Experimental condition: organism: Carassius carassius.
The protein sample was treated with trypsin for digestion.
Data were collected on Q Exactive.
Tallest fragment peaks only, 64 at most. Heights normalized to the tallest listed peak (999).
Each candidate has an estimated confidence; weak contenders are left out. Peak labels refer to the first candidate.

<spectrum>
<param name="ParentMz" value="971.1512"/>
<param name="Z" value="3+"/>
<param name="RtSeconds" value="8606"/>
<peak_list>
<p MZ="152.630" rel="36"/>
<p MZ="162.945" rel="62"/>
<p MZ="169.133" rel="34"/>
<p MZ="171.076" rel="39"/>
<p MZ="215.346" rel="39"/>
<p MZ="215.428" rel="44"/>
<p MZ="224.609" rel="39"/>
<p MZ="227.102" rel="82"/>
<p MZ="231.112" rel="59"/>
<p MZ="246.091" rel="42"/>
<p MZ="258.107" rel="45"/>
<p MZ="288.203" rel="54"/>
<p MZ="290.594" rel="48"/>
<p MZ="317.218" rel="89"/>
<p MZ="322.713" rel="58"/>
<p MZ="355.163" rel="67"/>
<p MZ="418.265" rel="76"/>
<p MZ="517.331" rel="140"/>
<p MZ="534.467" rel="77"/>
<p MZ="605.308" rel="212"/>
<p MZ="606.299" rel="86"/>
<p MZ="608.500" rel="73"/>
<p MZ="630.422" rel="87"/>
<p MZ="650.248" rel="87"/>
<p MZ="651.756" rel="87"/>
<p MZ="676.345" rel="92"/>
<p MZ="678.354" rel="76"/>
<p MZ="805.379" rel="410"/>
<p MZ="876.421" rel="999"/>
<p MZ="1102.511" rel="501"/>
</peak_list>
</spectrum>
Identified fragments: y3 +GIK (317.218), y4 +T (418.265), y5 +V (517.331), y6 +L (630.422), b4 (355.163), b6 +IH (605.308), b7 +A (676.345), b8 +E (805.379), b9 +A (876.421), b11 +PE (1102.511), int PE (227.102), int EQ (258.107)
Putative peptide: (pyro)-QTAAIHAEAPEFTDMSVEQEILVTGIK (0.90)
PTMs: cyclisation to pyroglutamate on the N-terminus
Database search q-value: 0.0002